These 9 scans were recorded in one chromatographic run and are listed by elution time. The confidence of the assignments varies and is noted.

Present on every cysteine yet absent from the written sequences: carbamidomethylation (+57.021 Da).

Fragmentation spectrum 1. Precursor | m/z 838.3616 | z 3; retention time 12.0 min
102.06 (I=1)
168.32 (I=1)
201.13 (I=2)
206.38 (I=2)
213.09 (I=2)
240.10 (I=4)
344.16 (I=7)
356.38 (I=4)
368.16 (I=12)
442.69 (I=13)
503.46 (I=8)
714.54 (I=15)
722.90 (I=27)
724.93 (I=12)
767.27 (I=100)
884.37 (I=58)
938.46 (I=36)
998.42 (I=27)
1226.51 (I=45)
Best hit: EQQVTREDEEEAANPDQAEHST (confidence 60%) / something unlisted (confidence 40%)
What each peak is:
102.06 (I=1) [a1+]
168.32 (I=1) [?]
201.13 (I=2) [int VT]
206.38 (I=2) [?]
213.09 (I=2) [int PD]
240.10 (I=4) [b2-H2O+]
344.16 (I=7) [y3+]
356.38 (I=4) [?]
368.16 (I=12) [b3-H2O+]
442.69 (I=13) [y8++]
503.46 (I=8) [?]
714.54 (I=15) [?]
722.90 (I=27) [?]
724.93 (I=12) [?]
767.27 (I=100) [?]
884.37 (I=58) [y8+]
938.46 (I=36) [?]
998.42 (I=27) [y9+]
1226.51 (I=45) [b10-H2O+]

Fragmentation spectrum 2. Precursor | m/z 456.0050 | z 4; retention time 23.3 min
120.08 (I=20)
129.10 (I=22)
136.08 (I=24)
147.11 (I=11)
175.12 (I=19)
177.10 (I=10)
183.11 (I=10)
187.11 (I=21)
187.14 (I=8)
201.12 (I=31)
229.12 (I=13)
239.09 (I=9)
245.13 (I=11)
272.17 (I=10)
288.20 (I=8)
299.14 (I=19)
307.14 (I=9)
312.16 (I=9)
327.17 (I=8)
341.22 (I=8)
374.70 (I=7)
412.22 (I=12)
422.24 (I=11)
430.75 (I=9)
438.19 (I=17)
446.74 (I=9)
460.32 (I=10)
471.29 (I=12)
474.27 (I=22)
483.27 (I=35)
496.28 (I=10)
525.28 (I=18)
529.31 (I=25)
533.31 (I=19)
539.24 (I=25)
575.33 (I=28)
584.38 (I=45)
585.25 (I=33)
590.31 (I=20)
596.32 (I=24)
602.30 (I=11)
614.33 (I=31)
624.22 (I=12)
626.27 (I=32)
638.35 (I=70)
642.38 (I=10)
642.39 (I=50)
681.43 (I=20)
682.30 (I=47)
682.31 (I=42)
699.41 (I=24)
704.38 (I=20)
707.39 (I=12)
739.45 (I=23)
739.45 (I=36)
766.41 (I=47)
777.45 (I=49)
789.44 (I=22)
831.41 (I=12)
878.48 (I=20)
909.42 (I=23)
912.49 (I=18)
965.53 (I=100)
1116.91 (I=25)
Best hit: VSAASLLDVSTTTDKKGK (confidence 90%)
Chemical formula: C77H137N21O29
What each peak is:
120.08 (I=20) [?]
129.10 (I=22) [y1-H2O+]
136.08 (I=24) [?]
147.11 (I=11) [y1+]
175.12 (I=19) [?]
177.10 (I=10) [?]
183.11 (I=10) [?]
187.11 (I=21) [b2+]
187.14 (I=8) [?]
201.12 (I=31) [?]
229.12 (I=13) [?]
239.09 (I=9) [?]
245.13 (I=11) [?]
272.17 (I=10) [?]
288.20 (I=8) [?]
299.14 (I=19) [?]
307.14 (I=9) [?]
312.16 (I=9) [?]
327.17 (I=8) [?]
341.22 (I=8) [?]
374.70 (I=7) [?]
412.22 (I=12) [?]
422.24 (I=11) [?]
430.75 (I=9) [y8-H2O++]
438.19 (I=17) [?]
446.74 (I=9) [?]
460.32 (I=10) [y4+]
471.29 (I=12) [?]
474.27 (I=22) [?]
483.27 (I=35) [y9++]
496.28 (I=10) [?]
525.28 (I=18) [?]
529.31 (I=25) [b6+]
533.31 (I=19) [?]
539.24 (I=25) [?]
575.33 (I=28) [?]
584.38 (I=45) [?]
585.25 (I=33) [?]
590.31 (I=20) [y11++]
596.32 (I=24) [?]
602.30 (I=11) [?]
614.33 (I=31) [?]
624.22 (I=12) [?]
626.27 (I=32) [?]
638.35 (I=70) [y12-NH3++]
642.38 (I=10) [b7+]
642.39 (I=50) [?]
681.43 (I=20) [?]
682.30 (I=47) [?]
682.31 (I=42) [?]
699.41 (I=24) [?]
704.38 (I=20) [?]
707.39 (I=12) [?]
739.45 (I=23) [?]
739.45 (I=36) [?]
766.41 (I=47) [?]
777.45 (I=49) [y7+]
789.44 (I=22) [?]
831.41 (I=12) [?]
878.48 (I=20) [y8+]
909.42 (I=23) [?]
912.49 (I=18) [?]
965.53 (I=100) [y9+]
1116.91 (I=25) [?]

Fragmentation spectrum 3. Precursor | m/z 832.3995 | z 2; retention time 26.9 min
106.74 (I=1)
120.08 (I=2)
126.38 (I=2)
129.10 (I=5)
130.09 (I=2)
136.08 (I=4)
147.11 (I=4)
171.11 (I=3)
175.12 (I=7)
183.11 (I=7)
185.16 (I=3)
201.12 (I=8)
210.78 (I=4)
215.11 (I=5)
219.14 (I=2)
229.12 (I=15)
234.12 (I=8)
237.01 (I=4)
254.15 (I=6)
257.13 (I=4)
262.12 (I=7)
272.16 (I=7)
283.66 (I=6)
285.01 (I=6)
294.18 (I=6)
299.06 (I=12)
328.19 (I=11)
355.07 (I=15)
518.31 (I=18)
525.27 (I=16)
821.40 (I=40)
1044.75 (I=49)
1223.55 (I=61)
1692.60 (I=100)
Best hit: EVVLDTADEEELSSK (confidence 90%)
Chemical formula: C69H114N16O31
What each peak is:
106.74 (I=1) [?]
120.08 (I=2) [?]
126.38 (I=2) [?]
129.10 (I=5) [y1-H2O+]
130.09 (I=2) [y1-NH3+]
136.08 (I=4) [?]
147.11 (I=4) [y1+]
171.11 (I=3) [?]
175.12 (I=7) [?]
183.11 (I=7) [?]
185.16 (I=3) [?]
201.12 (I=8) [a2+]
210.78 (I=4) [?]
215.11 (I=5) [?]
219.14 (I=2) [?]
229.12 (I=15) [b2+]
234.12 (I=8) [?]
237.01 (I=4) [?]
254.15 (I=6) [?]
257.13 (I=4) [?]
262.12 (I=7) [?]
272.16 (I=7) [?]
283.66 (I=6) [?]
285.01 (I=6) [?]
294.18 (I=6) [?]
299.06 (I=12) [?]
328.19 (I=11) [b3+]
355.07 (I=15) [?]
518.31 (I=18) [?]
525.27 (I=16) [?]
821.40 (I=40) [y7+]
1044.75 (I=49) [?]
1223.55 (I=61) [y11+]
1692.60 (I=100) [?]

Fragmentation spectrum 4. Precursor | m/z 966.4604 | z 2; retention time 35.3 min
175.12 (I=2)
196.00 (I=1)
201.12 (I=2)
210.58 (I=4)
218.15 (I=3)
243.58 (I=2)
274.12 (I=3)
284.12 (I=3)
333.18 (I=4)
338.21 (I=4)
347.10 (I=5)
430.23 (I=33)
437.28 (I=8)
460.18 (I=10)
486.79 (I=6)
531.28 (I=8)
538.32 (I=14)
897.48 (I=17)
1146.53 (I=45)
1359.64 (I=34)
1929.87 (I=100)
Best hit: LCADIAAAGDGDDASAAIVR (confidence 90%)
Chemical formula: C78H130N24O31S
What each peak is:
175.12 (I=2) [y1+]
196.00 (I=1) [?]
201.12 (I=2) [?]
210.58 (I=4) [?]
218.15 (I=3) [?]
243.58 (I=2) [?]
274.12 (I=3) [b2+]
284.12 (I=3) [?]
333.18 (I=4) [?]
338.21 (I=4) [?]
347.10 (I=5) [int CAD]
430.23 (I=33) [?]
437.28 (I=8) [?]
460.18 (I=10) [b4+]
486.79 (I=6) [?]
531.28 (I=8) [?]
538.32 (I=14) [?]
897.48 (I=17) [?]
1146.53 (I=45) [y12+]
1359.64 (I=34) [y15+]
1929.87 (I=100) [?]

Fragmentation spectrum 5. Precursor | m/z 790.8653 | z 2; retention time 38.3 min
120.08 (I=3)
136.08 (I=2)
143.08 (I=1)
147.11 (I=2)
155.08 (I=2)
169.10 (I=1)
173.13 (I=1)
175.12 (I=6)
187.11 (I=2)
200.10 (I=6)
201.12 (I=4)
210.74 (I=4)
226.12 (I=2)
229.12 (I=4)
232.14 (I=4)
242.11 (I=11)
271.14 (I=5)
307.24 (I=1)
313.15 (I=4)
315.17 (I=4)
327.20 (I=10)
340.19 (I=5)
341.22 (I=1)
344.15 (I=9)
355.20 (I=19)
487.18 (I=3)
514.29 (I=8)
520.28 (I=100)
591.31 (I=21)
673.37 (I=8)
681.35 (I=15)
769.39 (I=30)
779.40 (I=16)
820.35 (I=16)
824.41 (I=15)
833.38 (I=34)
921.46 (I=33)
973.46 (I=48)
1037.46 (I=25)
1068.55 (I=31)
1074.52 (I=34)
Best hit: VEDVTGFPEM[Oxidation]LDGR (confidence 90%)
Chemical formula: C67H105N17O25S
What each peak is:
120.08 (I=3) [immonium F]
136.08 (I=2) [?]
143.08 (I=1) [?]
147.11 (I=2) [?]
155.08 (I=2) [?]
169.10 (I=1) [?]
173.13 (I=1) [?]
175.12 (I=6) [y1+]
187.11 (I=2) [?]
200.10 (I=6) [?]
201.12 (I=4) [a2+]
210.74 (I=4) [?]
226.12 (I=2) [?]
229.12 (I=4) [b2+]
232.14 (I=4) [y2+]
242.11 (I=11) [?]
271.14 (I=5) [?]
307.24 (I=1) [?]
313.15 (I=4) [?]
315.17 (I=4) [?]
327.20 (I=10) [?]
340.19 (I=5) [?]
341.22 (I=1) [?]
344.15 (I=9) [b3+]
355.20 (I=19) [?]
487.18 (I=3) [?]
514.29 (I=8) [?]
520.28 (I=100) [?]
591.31 (I=21) [?]
673.37 (I=8) [?]
681.35 (I=15) [?]
769.39 (I=30) [y7-CH4SO+]
779.40 (I=16) [?]
820.35 (I=16) [?]
824.41 (I=15) [?]
833.38 (I=34) [y7+]
921.46 (I=33) [?]
973.46 (I=48) [?]
1037.46 (I=25) [y9+]
1068.55 (I=31) [?]
1074.52 (I=34) [y10-CH4SO+]

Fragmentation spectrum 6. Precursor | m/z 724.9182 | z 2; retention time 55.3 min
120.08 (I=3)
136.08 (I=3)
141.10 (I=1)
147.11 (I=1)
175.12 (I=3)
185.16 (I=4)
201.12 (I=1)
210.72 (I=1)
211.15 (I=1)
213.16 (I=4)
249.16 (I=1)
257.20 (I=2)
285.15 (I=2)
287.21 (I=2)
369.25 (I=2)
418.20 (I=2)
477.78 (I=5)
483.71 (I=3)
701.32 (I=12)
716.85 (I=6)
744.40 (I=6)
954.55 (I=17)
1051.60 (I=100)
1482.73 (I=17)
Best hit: LVGQPPLMEPVLR (confidence 90%)
Chemical formula: C66H113N17O17S
What each peak is:
120.08 (I=3) [?]
136.08 (I=3) [?]
141.10 (I=1) [?]
147.11 (I=1) [?]
175.12 (I=3) [y1+]
185.16 (I=4) [a2+]
201.12 (I=1) [?]
210.72 (I=1) [?]
211.15 (I=1) [int PL]
213.16 (I=4) [b2+]
249.16 (I=1) [?]
257.20 (I=2) [?]
285.15 (I=2) [int VGQ]
287.21 (I=2) [?]
369.25 (I=2) [?]
418.20 (I=2) [?]
477.78 (I=5) [y8++]
483.71 (I=3) [?]
701.32 (I=12) [?]
716.85 (I=6) [?]
744.40 (I=6) [y6+]
954.55 (I=17) [y8+]
1051.60 (I=100) [y9+]
1482.73 (I=17) [?]

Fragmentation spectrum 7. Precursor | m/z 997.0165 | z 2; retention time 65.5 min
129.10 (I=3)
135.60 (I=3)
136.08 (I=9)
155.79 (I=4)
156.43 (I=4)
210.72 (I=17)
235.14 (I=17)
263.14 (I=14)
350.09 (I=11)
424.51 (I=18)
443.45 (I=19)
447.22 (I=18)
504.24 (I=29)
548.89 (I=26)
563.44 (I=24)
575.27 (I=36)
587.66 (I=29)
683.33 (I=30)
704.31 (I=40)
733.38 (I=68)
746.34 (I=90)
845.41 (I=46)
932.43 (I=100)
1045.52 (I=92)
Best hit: VYLGSDSLLLSVGNAGGADGK (confidence 90%)
Chemical formula: C86H141N23O31
What each peak is:
129.10 (I=3) [y1-H2O+]
135.60 (I=3) [?]
136.08 (I=9) [immonium Y]
155.79 (I=4) [?]
156.43 (I=4) [?]
210.72 (I=17) [?]
235.14 (I=17) [a2+]
263.14 (I=14) [b2+]
350.09 (I=11) [?]
424.51 (I=18) [?]
443.45 (I=19) [?]
447.22 (I=18) [y5+]
504.24 (I=29) [y6+]
548.89 (I=26) [?]
563.44 (I=24) [?]
575.27 (I=36) [y7+]
587.66 (I=29) [?]
683.33 (I=30) [?]
704.31 (I=40) [?]
733.38 (I=68) [?]
746.34 (I=90) [y9+]
845.41 (I=46) [y10+]
932.43 (I=100) [y11+]
1045.52 (I=92) [y12+]

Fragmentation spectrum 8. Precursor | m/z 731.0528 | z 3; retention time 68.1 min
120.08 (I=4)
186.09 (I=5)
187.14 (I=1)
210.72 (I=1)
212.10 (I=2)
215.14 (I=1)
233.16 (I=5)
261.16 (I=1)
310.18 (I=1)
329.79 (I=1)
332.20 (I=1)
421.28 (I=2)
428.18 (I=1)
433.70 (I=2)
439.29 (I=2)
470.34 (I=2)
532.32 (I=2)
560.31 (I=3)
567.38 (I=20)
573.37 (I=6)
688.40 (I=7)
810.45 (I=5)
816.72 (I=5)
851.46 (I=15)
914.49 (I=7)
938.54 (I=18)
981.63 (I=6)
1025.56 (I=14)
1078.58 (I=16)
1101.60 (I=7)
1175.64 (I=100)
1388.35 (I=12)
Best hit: FLAATSDAFIESPPAIHIYK (confidence 90%)
Chemical formula: C104H155N23O29
What each peak is:
120.08 (I=4) [immonium F]
186.09 (I=5) [?]
187.14 (I=1) [?]
210.72 (I=1) [?]
212.10 (I=2) [?]
215.14 (I=1) [?]
233.16 (I=5) [a2+]
261.16 (I=1) [b2+]
310.18 (I=1) [y2+]
329.79 (I=1) [?]
332.20 (I=1) [b3+]
421.28 (I=2) [?]
428.18 (I=1) [?]
433.70 (I=2) [?]
439.29 (I=2) [?]
470.34 (I=2) [?]
532.32 (I=2) [?]
560.31 (I=3) [y4+]
567.38 (I=20) [?]
573.37 (I=6) [?]
688.40 (I=7) [?]
810.45 (I=5) [?]
816.72 (I=5) [?]
851.46 (I=15) [?]
914.49 (I=7) [?]
938.54 (I=18) [y8+]
981.63 (I=6) [?]
1025.56 (I=14) [y9+]
1078.58 (I=16) [?]
1101.60 (I=7) [?]
1175.64 (I=100) [?]
1388.35 (I=12) [?]

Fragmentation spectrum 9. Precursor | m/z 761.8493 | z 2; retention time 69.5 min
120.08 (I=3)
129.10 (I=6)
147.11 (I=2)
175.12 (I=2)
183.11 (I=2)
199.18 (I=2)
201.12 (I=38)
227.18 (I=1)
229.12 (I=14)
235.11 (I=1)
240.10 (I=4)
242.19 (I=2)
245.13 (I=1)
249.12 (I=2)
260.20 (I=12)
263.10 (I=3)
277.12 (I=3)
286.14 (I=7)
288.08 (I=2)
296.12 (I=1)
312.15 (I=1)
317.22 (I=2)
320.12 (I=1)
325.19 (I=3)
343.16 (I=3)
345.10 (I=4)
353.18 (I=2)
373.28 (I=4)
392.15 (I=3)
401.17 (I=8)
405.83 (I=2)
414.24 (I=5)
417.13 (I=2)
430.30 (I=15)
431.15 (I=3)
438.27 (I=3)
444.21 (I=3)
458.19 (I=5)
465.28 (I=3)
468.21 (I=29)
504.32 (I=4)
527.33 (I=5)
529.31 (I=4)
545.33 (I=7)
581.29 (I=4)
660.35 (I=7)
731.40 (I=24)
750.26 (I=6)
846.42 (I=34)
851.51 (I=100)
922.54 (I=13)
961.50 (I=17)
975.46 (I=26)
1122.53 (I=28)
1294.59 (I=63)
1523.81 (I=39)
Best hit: DLGDFEDADDGLKL (confidence 99%)
Chemical formula: C65H99N15O27
What each peak is:
120.08 (I=3) [immonium F]
129.10 (I=6) [?]
147.11 (I=2) [?]
175.12 (I=2) [?]
183.11 (I=2) [?]
199.18 (I=2) [?]
201.12 (I=38) [a2+]
227.18 (I=1) [?]
229.12 (I=14) [b2+]
235.11 (I=1) [int DF-CO]
240.10 (I=4) [?]
242.19 (I=2) [y2-H2O+]
245.13 (I=1) [?]
249.12 (I=2) [int FE-CO]
260.20 (I=12) [y2+]
263.10 (I=3) [int DF]
277.12 (I=3) [int FE]
286.14 (I=7) [b3+]
288.08 (I=2) [int DDG]
296.12 (I=1) [?]
312.15 (I=1) [?]
317.22 (I=2) [?]
320.12 (I=1) [int GDF]
325.19 (I=3) [?]
343.16 (I=3) [?]
345.10 (I=4) [?]
353.18 (I=2) [?]
373.28 (I=4) [y3+]
392.15 (I=3) [int DFE]
401.17 (I=8) [b4+]
405.83 (I=2) [?]
414.24 (I=5) [?]
417.13 (I=2) [?]
430.30 (I=15) [y4+]
431.15 (I=3) [?]
438.27 (I=3) [?]
444.21 (I=3) [?]
458.19 (I=5) [?]
465.28 (I=3) [?]
468.21 (I=29) [?]
504.32 (I=4) [?]
527.33 (I=5) [?]
529.31 (I=4) [?]
545.33 (I=7) [y5+]
581.29 (I=4) [?]
660.35 (I=7) [y6+]
731.40 (I=24) [y7+]
750.26 (I=6) [?]
846.42 (I=34) [y8+]
851.51 (I=100) [?]
922.54 (I=13) [?]
961.50 (I=17) [?]
975.46 (I=26) [y9+]
1122.53 (I=28) [y10+]
1294.59 (I=63) [y12+]
1523.81 (I=39) [?]

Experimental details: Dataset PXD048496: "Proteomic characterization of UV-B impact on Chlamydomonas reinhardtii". Taxon: Chlamydomonas reinhardtii. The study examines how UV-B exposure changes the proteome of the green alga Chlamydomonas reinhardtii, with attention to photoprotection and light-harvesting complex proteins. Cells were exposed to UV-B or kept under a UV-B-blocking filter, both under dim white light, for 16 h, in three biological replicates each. Recorded for this sample: material: cells, membrane-enriched pellet; treatment: control (UV-B blocked); time: 16 h; medium: High Salt Medium. Digest: trypsin. Spectrometer: Q Exactive HF.